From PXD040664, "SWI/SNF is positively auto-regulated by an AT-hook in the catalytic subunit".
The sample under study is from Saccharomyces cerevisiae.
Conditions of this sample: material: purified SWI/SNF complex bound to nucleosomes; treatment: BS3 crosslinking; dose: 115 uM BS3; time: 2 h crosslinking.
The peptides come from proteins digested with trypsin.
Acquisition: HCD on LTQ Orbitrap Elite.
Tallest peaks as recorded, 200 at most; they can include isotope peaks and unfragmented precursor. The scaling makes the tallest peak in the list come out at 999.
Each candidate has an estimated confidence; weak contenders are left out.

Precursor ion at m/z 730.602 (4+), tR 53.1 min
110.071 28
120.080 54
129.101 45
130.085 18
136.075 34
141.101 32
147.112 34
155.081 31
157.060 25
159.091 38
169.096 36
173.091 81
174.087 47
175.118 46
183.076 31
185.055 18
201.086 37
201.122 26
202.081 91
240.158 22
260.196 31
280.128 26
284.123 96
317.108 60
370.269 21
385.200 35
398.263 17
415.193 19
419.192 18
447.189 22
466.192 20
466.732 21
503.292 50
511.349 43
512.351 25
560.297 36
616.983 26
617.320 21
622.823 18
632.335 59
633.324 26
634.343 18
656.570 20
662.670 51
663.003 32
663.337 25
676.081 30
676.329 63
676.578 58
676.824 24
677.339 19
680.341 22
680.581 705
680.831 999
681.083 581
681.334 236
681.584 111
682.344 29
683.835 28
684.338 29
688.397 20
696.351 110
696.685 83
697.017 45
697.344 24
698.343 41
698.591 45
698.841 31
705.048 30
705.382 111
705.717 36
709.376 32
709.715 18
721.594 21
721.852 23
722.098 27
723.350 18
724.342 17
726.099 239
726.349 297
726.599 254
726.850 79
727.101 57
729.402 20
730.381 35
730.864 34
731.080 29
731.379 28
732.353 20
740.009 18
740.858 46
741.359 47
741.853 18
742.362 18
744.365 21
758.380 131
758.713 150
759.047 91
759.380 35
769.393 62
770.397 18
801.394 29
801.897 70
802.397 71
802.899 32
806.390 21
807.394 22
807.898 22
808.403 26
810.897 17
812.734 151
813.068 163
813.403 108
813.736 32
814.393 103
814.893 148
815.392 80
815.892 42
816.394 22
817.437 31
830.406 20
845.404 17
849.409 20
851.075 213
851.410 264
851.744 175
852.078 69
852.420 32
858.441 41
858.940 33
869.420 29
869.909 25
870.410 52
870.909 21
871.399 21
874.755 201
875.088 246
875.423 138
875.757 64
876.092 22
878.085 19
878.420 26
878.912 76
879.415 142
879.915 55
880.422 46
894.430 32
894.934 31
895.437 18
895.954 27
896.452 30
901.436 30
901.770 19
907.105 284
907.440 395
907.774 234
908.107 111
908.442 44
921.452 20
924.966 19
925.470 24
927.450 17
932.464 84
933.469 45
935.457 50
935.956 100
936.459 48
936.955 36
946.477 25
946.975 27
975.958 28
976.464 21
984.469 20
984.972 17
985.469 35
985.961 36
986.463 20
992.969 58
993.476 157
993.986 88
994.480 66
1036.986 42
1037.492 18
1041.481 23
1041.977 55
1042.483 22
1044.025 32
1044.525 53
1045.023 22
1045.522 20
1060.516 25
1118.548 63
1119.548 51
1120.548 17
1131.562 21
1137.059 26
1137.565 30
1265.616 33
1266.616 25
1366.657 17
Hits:
* EAPADYWTHAYRDVLAQYHEAKER 99%
Modifications: none
Neutral mass: 2918.379 Da
Residues the ladder does not order: A10-V14, A21-E23
Assigned peaks:
- y_1, 175.118
- y_4, 503.292
- y_5, 632.335
- y_6, 769.393
- y_6++, 385.200
- y_7, 932.464
- y_7++, 466.732
- y_8, 1060.516
- y_9, 1131.562
- y_10++, 622.823
- y_15++, 924.966
- y_15+++, 616.983
- y_16+++, 662.670
- y_17++, 1044.025
- y_17+++, 696.351
- y_18++, 1137.059
- y_18+++, 758.380
- y_19+++, 812.734
- y_20+++, 851.075
- y_21+++, 874.755
- y_22+++, 907.105
- y_22++++, 680.581
- y_23++++, 698.343
- b_2, 201.086
- b_2-H2O, 183.076
- b_3-H2O, 280.128
- b_5-H2O, 466.192
- b_17-H2O++, 985.469
- a_2, 173.091
- precursor-H2O++++, 726.099
- precursor-NH3++++, 726.349
- PAD internal, 284.123
- PADY internal, 447.189
- immonium H, 110.071
- immonium Y, 136.075
- immonium W, 159.091
- y_15+++ M+1, 617.320
- y_16+++ M+1, 663.003
- y_16+++ M+2, 663.337
- y_22++++ M+1, 680.831
- y_22++++ M+2, 681.083
- y_22++++ M+3, 681.334
- y_17+++ M+1, 696.685
- y_17+++ M+2, 697.017
- y_23++++ M+1, 698.591
- y_23++++ M+2, 698.841
- precursor-NH3++++ M+1, 726.599
- precursor-NH3++++ M+2, 726.850
- precursor-NH3++++ M+3, 727.101
- y_18+++ M+1, 758.713
- y_18+++ M+2, 759.047
- y_18+++ M+3, 759.380
- y_6 M+1, 770.397
- y_19+++ M+1, 813.068
- y_19+++ M+2, 813.403
- y_19+++ M+3, 813.736
- y_20+++ M+1, 851.410
- y_20+++ M+2, 851.744
- y_20+++ M+3, 852.078
- y_21+++ M+1, 875.088
- y_21+++ M+2, 875.423
- y_21+++ M+3, 875.757
- y_22+++ M+1, 907.440
- y_22+++ M+2, 907.774
- y_22+++ M+3, 908.107
- y_15++ M+1, 925.470
- y_7 M+1, 933.469
- y_17++ M+1, 1044.525
- y_17++ M+2, 1045.023
- y_17++ M+3, 1045.522
- y_18++ M+1, 1137.565